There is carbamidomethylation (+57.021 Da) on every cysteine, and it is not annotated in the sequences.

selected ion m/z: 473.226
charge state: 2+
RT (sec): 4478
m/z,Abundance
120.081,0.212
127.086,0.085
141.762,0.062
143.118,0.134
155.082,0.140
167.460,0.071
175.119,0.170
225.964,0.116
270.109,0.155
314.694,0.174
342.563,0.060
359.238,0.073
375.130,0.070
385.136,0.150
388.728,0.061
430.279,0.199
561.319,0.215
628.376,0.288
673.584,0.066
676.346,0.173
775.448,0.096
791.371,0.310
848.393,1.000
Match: PGDDMAALR (near certain)
Modified residues: none
Elemental formula: C38H64N12O14S
Theoretical neutral mass: 944.4386 Da
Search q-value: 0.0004
Order not fixed by the main ion series: A7-L8
Identified fragments: y1 = 175.119; y3 = 359.238; y4 = 430.279; y5 = 561.319; y6 = 676.346; y7 = 791.371; y8 = 848.393; b2 = 155.082; b3 = 270.109; b4 = 385.136; a2 = 127.086

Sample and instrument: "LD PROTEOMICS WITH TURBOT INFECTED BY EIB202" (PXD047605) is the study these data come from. Organism of origin: Scophthalmus maximus. The sample: material: liver lipid droplets; time: 48 hours post-injection; treatment: PBS injection (control). The peptides come from proteins digested with trypsin. Data were collected with HCD fragmentation on Q Exactive HF.